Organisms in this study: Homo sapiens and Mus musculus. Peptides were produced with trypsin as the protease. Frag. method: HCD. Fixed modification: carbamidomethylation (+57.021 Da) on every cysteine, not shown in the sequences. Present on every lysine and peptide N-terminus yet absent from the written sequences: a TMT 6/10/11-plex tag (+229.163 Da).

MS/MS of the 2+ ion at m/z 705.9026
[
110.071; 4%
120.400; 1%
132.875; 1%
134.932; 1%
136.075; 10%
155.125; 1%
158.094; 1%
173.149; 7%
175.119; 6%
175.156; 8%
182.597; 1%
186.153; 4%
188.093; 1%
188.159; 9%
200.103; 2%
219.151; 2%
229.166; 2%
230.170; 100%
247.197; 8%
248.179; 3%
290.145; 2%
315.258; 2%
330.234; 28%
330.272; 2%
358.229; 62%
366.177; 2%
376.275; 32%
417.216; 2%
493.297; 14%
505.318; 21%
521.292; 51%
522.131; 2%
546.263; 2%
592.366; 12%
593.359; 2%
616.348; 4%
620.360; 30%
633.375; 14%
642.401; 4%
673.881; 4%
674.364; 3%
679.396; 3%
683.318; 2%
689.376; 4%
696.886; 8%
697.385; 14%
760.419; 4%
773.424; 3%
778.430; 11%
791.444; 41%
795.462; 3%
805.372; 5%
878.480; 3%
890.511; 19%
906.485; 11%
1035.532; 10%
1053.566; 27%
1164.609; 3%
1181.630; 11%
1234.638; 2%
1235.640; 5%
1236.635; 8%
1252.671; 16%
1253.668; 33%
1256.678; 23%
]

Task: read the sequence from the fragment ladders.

Charge 2+ and m/z 705.9026 put the neutral mass of the precursor at 1409.791 Da.

y ladder, starting at 19.018 for water plus a proton, read from the C-terminus:
y1 376.275: +357.257 = K(+229.16)
y2 505.318: +129.043 = E
y3 633.375: +128.057 = Q
y5 791.444: +158.069 = possibly A + S, or G + T (order not shown)
y6 890.511: +99.067 = V
How far from the last y ion to MH+? 520.29 = possibly Q + Y, after taking off the terminal +229.16 (order not shown)

b ladder, starting at 1.007 for a proton, read from the N-terminus:
b1 358.229: +357.222 = Q with the terminal +229.16
b2 521.292: +163.063 = Y
b3 620.360: +99.068 = V
b5 778.430: +158.070 = possibly A + S, or G + T (order not shown)
b6 906.485: +128.055 = Q
b7 1035.532: +129.047 = E
Subtracting water and the last b ion from MH+: 357.26 = K(+229.16)

Together the steps give QYV<gap 158.070>QEK, with each open stretch written as its mass.

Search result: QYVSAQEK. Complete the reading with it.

158.070: SA, 158.069 by calculation
The whole peptide comes to 1409.792 Da, against 1409.791 measured.

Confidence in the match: secure
Interpreted peaks: Y immonium (136.075) | internal AQ (200.103) | intact tag (230.170) | a1 (330.234) | b1 (358.229) | y1 (376.275) | a2 (493.297) | y2 (505.318) | b2 (521.292) | a3 (592.366) | y3-NH3 (616.348) | b3 (620.360) | y3 (633.375) | b4-H2O (689.376) | p-NH3²⁺ (697.385) | b5-H2O (760.419) | b5 (778.430) | y5 (791.444) | y6 (890.511) | b6 (906.485) | b7 (1035.532)